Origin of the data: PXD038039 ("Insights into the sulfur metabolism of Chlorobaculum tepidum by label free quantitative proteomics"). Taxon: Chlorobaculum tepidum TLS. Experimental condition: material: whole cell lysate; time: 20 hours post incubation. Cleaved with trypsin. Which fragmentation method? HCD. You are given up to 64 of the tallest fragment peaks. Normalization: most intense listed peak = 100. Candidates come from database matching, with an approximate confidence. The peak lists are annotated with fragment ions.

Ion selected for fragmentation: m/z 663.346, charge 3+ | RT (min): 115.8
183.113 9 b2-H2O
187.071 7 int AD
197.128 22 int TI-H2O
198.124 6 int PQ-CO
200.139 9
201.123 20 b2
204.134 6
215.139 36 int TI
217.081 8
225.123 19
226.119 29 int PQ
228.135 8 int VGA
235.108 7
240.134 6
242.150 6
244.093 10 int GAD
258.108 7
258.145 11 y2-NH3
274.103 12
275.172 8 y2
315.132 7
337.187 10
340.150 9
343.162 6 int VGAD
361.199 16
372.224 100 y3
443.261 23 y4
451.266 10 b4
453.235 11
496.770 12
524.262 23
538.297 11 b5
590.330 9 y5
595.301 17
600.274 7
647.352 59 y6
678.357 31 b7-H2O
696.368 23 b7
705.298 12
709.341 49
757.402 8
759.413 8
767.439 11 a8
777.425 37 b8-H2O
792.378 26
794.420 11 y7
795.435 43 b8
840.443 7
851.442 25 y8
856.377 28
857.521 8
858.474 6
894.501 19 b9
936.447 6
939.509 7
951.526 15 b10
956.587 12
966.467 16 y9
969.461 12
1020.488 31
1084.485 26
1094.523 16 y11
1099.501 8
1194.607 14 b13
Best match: VTIHSGTVVGADGFGFAPQK
Confidence: very high, 99%
Cleavages seen: 15 of 19 | Order not fixed by the main ion series: V1-T2, I3-H4, G6-T7, Q19-K20
Another precursor seems to contribute: ELDLM[Oxidation]NAYWR (2+), giving y2 361.20, y3 524.26, y4 595.30, y5 709.34, y6 856.38, y7 969.46, y8 1084.49